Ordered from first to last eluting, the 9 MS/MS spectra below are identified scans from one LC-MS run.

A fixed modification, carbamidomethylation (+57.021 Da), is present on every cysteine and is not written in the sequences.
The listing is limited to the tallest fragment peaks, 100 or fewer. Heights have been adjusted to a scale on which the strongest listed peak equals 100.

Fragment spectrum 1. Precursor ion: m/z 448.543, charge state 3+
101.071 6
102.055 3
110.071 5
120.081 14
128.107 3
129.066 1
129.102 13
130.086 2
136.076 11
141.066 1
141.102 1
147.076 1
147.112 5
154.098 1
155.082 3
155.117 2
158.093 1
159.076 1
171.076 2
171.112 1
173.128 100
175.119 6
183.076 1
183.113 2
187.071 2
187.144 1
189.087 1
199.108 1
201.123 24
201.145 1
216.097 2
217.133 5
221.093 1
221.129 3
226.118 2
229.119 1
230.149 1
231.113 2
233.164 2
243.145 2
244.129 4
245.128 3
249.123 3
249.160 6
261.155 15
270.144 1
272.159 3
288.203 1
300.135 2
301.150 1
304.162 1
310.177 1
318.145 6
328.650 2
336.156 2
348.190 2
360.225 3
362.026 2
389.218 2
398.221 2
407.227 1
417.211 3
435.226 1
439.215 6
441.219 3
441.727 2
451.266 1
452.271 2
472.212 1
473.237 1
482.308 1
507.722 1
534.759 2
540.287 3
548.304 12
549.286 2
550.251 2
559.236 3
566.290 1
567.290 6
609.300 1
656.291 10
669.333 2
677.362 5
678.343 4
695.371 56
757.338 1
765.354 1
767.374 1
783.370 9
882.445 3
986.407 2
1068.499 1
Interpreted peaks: {"110.071": "immonium H", "120.081": "immonium F", "158.093": "y1-NH3", "175.119": "y1", "217.133": "a2", "245.128": "b2", "328.650": "y5++", "472.212": "y3", "473.237": "b4", "550.251": "y9++", "559.236": "y4", "656.291": "y5", "757.338": "y6", "767.374": "b7-H2O", "986.407": "y8"}
Ranking:
  PFLDNTPSHCR, highly likely, 90%
Elemental formula: C57H86N18O18S

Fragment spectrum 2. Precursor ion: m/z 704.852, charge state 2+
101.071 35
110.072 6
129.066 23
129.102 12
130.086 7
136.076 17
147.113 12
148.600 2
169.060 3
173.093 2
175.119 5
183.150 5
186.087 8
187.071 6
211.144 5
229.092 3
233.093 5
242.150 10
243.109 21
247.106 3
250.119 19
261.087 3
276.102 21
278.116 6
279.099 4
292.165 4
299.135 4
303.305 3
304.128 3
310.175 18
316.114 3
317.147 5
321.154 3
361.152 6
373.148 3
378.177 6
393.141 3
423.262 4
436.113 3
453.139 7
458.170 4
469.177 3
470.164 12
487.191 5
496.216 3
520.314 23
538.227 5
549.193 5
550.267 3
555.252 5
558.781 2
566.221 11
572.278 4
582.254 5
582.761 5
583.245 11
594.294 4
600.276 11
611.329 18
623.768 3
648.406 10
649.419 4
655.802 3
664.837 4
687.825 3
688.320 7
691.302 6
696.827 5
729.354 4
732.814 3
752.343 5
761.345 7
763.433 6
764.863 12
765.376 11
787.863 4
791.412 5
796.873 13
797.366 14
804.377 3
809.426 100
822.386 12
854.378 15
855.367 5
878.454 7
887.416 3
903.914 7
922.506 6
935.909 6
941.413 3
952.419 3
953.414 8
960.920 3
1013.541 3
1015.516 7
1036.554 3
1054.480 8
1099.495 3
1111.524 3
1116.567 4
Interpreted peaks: {"101.071": "immonium Q", "175.119": "y1", "373.148": "b4", "469.177": "b5-H2O", "470.164": "b5-NH3", "487.191": "b5", "572.278": "a6", "583.245": "b6-NH3", "594.294": "y5-NH3", "600.276": "b6", "611.329": "y5", "791.412": "y7-H2O", "809.426": "y7", "922.506": "y8", "1036.554": "y9"}
Ranking:
  SGNNNIPTPPQNR, highly likely, 85%
Elemental formula: C57H93N21O21

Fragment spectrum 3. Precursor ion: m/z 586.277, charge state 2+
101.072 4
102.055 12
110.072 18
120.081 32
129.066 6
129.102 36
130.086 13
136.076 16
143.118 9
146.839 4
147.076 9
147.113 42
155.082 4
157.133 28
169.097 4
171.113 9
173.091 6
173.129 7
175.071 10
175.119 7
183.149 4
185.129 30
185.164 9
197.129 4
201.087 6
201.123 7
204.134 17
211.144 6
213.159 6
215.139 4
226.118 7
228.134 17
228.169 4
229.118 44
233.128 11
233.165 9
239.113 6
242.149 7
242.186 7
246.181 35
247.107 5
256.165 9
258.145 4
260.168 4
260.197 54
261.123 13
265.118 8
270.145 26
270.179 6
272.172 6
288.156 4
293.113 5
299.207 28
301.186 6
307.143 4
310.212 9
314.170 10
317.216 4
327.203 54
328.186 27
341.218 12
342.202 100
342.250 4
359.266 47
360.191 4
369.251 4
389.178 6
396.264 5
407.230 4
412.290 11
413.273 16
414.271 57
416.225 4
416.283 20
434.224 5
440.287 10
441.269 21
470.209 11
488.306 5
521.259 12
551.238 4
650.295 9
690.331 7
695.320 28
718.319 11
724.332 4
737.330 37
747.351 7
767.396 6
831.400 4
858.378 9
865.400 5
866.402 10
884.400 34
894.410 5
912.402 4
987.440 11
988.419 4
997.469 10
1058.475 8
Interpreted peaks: {"101.072": "immonium Q", "102.055": "immonium E", "129.102": "y1-H2O", "130.086": "y1-NH3", "136.076": "immonium Y", "147.113": "y1", "157.133": "a2", "185.129": "b2", "307.143": "y2", "314.170": "b3", "470.209": "y3", "695.320": "y5", "858.378": "y6", "865.400": "b7", "987.440": "y7", "1058.475": "y8"}
Ranking:
  LAEYPQYCK, highly likely, 95%
Elemental formula: C53H78N12O16S
Likely also present: SSLFSESGTEK [z=2] - b2 175.071, b3 288.156, y4 434.224, y5 521.259, y6 650.295, y7 737.330, y8 884.400

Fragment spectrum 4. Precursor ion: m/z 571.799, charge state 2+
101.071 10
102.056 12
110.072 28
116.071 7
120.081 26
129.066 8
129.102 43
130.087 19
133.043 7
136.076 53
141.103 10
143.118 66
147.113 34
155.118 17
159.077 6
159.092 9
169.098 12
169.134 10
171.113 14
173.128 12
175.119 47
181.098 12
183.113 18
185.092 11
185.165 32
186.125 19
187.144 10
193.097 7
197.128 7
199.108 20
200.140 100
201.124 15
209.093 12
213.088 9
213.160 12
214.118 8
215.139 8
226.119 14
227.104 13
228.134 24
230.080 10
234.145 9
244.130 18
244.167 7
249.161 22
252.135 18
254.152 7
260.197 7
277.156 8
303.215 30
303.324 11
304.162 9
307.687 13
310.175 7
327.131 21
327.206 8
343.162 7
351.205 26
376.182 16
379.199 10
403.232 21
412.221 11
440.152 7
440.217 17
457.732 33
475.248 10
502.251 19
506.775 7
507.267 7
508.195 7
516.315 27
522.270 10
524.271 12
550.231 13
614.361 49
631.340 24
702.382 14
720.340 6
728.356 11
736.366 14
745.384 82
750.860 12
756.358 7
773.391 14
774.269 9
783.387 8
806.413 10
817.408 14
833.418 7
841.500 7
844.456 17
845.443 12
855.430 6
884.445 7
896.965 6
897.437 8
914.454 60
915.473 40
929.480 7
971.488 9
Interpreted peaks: {"102.056": "a1", "175.119": "y1", "199.108": "a2", "209.093": "b2-H2O", "227.104": "b2", "304.162": "y2", "343.162": "internal-NDI", "379.199": "b4-H2O", "403.232": "y3", "506.775": "y9++", "516.315": "y4", "631.340": "y5", "728.356": "y6-NH3", "745.384": "y6", "844.456": "y7"}
Ranking:
  EPAVNDIVER with an M+1 precursor, almost certain, 99%
Elemental formula: C48H80N14O18

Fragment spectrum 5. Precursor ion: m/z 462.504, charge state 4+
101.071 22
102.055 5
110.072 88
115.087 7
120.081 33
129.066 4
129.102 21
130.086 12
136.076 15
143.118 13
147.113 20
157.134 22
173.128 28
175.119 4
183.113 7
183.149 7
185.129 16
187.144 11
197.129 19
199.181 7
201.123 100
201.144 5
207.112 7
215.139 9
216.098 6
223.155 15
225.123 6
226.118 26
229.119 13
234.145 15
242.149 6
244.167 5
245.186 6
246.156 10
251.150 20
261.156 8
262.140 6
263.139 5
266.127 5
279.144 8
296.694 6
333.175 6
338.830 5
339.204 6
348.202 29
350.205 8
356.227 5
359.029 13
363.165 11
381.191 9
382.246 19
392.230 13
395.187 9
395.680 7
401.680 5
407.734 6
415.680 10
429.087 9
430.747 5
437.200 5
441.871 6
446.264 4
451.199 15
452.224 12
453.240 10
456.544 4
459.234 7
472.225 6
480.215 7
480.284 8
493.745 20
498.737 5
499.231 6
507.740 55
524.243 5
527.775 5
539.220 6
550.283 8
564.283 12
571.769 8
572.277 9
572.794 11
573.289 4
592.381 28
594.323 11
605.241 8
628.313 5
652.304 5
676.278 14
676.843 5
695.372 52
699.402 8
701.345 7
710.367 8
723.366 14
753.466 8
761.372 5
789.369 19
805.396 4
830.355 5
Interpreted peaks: {"101.071": "immonium Q", "110.072": "immonium H", "157.134": "a2", "185.129": "b2", "244.167": "a3", "245.186": "y2", "296.694": "y5++", "338.830": "b9+++", "339.204": "internal-PQL", "348.202": "internal-PIH", "382.246": "y3", "395.187": "b7++", "498.737": "b9-H2O++", "499.231": "b9-NH3++", "507.740": "b9++", "524.243": "b5", "564.283": "b10++", "592.381": "y5", "628.313": "b11++", "652.304": "b6", "676.843": "b12++", "761.372": "a7", "789.369": "b7"}
Ranking:
  LASDHQHPQLQPIHIL, almost certain, 99%
Elemental formula: C83H131N25O23

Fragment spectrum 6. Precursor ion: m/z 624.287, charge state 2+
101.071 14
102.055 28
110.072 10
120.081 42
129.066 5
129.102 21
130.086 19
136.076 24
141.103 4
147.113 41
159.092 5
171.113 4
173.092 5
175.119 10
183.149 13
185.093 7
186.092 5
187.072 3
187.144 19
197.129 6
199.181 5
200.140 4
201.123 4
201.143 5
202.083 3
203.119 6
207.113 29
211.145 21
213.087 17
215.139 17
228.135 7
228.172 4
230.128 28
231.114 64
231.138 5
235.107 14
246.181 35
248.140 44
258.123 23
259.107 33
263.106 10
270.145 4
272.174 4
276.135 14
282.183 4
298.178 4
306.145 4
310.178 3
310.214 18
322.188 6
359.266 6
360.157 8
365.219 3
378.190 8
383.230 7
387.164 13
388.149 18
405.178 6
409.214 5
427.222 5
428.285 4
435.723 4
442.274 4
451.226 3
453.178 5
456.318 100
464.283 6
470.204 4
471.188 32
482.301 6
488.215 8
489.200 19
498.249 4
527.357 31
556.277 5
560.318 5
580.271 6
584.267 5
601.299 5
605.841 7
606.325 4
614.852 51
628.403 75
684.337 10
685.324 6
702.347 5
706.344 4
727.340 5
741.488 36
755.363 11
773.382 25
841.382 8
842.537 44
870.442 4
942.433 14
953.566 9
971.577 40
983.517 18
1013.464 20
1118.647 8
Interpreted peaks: {"102.055": "immonium E", "120.081": "immonium F", "175.119": "y1", "207.113": "a2", "235.107": "b2", "306.145": "b3", "322.188": "y2", "451.226": "y3", "580.271": "y4", "727.340": "y5", "841.382": "y6", "942.433": "y7", "1013.464": "y8"}
Ranking:
  SFATNFEEFR, highly likely, 90%
Elemental formula: C57H78N14O18

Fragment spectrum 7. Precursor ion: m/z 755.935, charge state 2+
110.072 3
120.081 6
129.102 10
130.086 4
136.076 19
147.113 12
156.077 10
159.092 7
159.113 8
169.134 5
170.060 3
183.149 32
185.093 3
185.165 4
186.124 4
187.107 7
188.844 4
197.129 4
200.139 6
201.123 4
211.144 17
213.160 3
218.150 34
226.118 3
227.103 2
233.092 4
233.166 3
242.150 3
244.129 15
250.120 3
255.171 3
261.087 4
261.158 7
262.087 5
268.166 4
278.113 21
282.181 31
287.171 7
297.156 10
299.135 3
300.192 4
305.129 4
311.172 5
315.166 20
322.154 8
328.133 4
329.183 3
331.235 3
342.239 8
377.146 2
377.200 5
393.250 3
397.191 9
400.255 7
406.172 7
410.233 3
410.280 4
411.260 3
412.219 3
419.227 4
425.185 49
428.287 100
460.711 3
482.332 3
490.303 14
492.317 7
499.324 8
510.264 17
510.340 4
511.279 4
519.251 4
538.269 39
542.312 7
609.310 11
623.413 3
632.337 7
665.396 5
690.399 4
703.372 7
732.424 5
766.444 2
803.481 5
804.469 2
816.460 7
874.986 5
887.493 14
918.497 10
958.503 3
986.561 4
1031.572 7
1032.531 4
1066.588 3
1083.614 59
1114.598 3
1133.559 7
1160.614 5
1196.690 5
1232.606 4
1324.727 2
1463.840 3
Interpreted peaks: {"129.102": "y1-H2O", "130.086": "y1-NH3", "147.113": "y1", "159.113": "a2", "187.107": "b2", "226.118": "b3-H2O", "242.150": "internal-GAL", "244.129": "b3", "261.158": "y2", "268.166": "internal-PVA", "282.181": "internal-ALP", "287.171": "a4", "297.156": "b4-H2O", "315.166": "b4", "419.227": "y4", "542.312": "y11++", "632.337": "y6", "703.372": "y7", "816.460": "y8", "887.493": "y9", "986.561": "y10", "1066.588": "y11-NH3", "1083.614": "y11", "1196.690": "y12"}
Ranking:
  SVGALPVALANVTGNK, almost certain, 99%
Elemental formula: C66H115N19O21

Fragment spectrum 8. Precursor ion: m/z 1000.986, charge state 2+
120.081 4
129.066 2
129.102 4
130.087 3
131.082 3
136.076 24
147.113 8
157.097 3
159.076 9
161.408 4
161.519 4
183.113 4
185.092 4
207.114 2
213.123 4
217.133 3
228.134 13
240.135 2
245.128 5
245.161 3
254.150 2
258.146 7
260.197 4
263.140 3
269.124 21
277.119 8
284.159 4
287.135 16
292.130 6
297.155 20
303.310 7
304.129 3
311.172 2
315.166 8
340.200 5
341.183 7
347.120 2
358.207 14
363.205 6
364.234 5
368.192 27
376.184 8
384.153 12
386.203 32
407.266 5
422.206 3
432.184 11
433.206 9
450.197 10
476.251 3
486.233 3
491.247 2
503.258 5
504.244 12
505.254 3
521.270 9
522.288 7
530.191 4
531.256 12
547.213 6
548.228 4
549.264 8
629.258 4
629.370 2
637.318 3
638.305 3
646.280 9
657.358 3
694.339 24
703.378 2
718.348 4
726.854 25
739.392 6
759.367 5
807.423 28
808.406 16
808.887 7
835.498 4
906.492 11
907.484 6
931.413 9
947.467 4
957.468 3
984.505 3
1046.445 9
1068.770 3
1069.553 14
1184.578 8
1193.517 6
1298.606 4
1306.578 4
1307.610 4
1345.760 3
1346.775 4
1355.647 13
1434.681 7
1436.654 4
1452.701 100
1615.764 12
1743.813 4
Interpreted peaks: {"120.081": "immonium F", "129.066": "internal-GA", "129.102": "y1-H2O", "130.087": "y1-NH3", "131.082": "a2", "136.076": "immonium Y", "147.113": "y1", "157.097": "internal-VG", "159.076": "b2", "228.134": "internal-AVG", "240.135": "b3-H2O", "258.146": "b3", "260.197": "y2", "263.140": "internal-YV", "269.124": "internal-PGN", "292.130": "internal-GAY", "297.155": "b4-H2O", "315.166": "b4", "358.207": "a5", "368.192": "b5-H2O", "376.184": "internal-DFL", "384.153": "internal-PGND", "386.203": "b5", "407.266": "y3", "491.247": "internal-DYVL", "521.270": "a6", "522.288": "y4", "531.256": "b6-H2O", "547.213": "internal-PGNDY", "549.264": "b6", "637.318": "y5", "646.280": "internal-PGNDYV", "694.339": "y6", "726.854": "y13++", "807.423": "y7", "906.492": "y8", "957.468": "y18++", "1069.553": "y9", "1184.578": "y10", "1355.647": "y12", "1434.681": "y13-H2O", "1452.701": "y13", "1615.764": "y14", "1743.813": "y16"}
Ranking:
  SAVGAYPGNDYVLGDDFLK, almost certain, 99%
Elemental formula: C91H133N21O30

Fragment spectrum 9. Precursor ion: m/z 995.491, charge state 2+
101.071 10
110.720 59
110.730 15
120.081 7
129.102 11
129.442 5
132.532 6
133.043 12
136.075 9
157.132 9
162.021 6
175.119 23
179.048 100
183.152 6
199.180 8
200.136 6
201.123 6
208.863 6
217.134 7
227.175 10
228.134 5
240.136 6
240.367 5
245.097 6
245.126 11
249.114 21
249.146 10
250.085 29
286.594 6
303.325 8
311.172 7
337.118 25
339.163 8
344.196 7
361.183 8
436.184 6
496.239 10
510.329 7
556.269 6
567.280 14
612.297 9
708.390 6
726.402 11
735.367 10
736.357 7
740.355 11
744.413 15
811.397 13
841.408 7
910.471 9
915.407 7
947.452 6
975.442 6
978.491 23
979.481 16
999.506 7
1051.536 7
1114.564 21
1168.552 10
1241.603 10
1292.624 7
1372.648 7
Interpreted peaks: {"101.071": "immonium Q", "133.043": "immonium C(cam)", "179.048": "y1", "199.180": "a2", "227.175": "b2", "250.085": "y2", "337.118": "y3", "436.184": "y4", "510.329": "b5-H2O", "612.297": "internal-PSADIQ", "726.402": "b7-H2O", "744.413": "b7", "1114.564": "b11"}
Ranking:
  LLSTLDTPSADIQQAVSAC, highly likely, 90%
Elemental formula: C83H140N22O32S

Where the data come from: Peptides were generated by digestion with trypsin. The method of fragmentation was HCD.